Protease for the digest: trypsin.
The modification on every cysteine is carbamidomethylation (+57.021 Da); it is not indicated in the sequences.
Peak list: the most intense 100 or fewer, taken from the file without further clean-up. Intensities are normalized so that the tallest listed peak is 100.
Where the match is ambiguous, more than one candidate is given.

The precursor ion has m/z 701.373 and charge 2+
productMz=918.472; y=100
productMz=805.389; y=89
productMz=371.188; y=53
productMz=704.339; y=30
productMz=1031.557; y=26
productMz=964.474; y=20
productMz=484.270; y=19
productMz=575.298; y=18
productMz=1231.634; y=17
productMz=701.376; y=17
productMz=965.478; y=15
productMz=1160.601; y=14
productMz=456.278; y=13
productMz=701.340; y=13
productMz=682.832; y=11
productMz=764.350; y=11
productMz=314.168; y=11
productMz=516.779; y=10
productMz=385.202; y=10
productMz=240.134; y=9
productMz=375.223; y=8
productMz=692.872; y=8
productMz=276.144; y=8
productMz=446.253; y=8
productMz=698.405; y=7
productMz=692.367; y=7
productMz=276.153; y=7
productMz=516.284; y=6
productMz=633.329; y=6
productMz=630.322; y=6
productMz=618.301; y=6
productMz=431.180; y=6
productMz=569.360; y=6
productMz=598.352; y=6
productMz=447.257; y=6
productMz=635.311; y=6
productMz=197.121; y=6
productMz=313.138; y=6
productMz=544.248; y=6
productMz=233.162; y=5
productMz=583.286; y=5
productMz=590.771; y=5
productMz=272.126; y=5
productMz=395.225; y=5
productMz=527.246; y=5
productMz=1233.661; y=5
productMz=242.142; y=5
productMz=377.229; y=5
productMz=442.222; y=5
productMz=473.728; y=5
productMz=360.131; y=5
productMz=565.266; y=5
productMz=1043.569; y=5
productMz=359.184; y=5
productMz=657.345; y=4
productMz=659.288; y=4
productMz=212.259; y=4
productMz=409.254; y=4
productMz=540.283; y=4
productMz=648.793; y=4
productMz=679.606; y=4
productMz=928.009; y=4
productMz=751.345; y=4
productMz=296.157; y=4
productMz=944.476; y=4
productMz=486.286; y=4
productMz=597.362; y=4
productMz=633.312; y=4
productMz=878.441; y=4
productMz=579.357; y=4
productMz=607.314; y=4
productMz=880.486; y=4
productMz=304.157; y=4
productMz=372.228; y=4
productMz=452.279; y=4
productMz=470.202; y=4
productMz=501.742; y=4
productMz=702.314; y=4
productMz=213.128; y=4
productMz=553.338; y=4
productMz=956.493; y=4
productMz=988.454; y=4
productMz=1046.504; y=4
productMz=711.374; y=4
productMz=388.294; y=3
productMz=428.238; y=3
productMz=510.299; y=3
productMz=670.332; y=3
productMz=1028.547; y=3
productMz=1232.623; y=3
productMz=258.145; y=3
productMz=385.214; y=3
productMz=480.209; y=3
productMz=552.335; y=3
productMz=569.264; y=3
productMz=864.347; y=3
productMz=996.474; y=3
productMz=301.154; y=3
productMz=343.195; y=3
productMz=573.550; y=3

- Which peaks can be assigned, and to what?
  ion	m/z
y2 +EK	276.153
y3 +V	375.223
y4 +A	446.253
y5 +E	575.298
y6 +E	704.339
y7 +T	805.389
y8 +L	918.472
y9 +I	1031.557
y9^2	516.284
y10 +E	1160.601
y11 +A	1231.634
b4	371.188
b5 +I	484.270
b6 +L	597.362
b7 +T	698.405
b9 +EE	956.493
y2-H2O	258.145
y11-H2O^2	607.314
y12-NH3^2	657.345
b6-H2O	579.357
a4	343.195
a5	456.278
a6	569.360
precursor-H2O^2	692.367
precursor-NH3^2	692.872
precursor^2	701.376
AEI-H2O internal	296.157
AEI internal	314.168

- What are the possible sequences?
  AVAEILTEEAVEK
Conf.: 99%

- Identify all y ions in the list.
  y2, y3, y4, y5, y6, y7, y8, y9, y10 and y11.